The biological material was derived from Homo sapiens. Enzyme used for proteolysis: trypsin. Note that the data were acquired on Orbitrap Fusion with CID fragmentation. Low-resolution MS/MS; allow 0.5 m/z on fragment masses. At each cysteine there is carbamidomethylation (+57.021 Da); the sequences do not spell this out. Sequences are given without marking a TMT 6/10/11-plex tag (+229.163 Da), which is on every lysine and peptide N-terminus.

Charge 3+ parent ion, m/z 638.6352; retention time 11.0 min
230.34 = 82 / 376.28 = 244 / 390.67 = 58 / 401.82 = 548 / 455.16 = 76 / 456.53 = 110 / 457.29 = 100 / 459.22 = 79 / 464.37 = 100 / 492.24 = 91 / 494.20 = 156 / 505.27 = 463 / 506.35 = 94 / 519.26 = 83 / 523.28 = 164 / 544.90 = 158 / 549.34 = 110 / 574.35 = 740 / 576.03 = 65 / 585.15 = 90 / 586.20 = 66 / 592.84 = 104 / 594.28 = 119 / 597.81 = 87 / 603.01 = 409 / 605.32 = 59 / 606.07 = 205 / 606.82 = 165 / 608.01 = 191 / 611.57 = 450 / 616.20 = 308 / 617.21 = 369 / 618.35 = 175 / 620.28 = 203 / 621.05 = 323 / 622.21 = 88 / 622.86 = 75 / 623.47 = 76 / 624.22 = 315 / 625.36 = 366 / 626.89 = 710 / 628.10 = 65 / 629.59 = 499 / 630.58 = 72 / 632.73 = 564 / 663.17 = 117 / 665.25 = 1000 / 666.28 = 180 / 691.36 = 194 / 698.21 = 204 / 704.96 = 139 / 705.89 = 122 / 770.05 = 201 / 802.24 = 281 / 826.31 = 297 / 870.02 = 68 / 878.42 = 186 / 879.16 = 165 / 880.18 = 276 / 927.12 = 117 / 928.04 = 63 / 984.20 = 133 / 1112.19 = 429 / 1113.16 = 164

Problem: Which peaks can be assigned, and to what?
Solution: y3 at 665.25 | precursor-18^3+ at 632.73 | y4^2+ at 401.82 | y2 at 505.27 | b8 at 1112.19 | b9^2+ at 625.36 | b9-18^2+ at 616.20 | b5 at 826.31 | y4 at 802.24 | y1 at 376.28 | b3 at 606.07 | y10^2+ at 698.21 | b11^2+ at 770.05 | y3 isotope at 666.28 | b8 isotope at 1113.16 | y7^2+ at 544.90 | y6^2+ at 494.20 | b7 at 984.20 | b4 at 663.17 | b6 at 927.12 | b6^2+ at 464.37 | y2 isotope at 506.35 | b2 at 519.26 | b6-18^2+ at 455.16 | b6 isotope at 928.04

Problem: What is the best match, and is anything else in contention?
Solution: CESGYTGQHCEK (99%)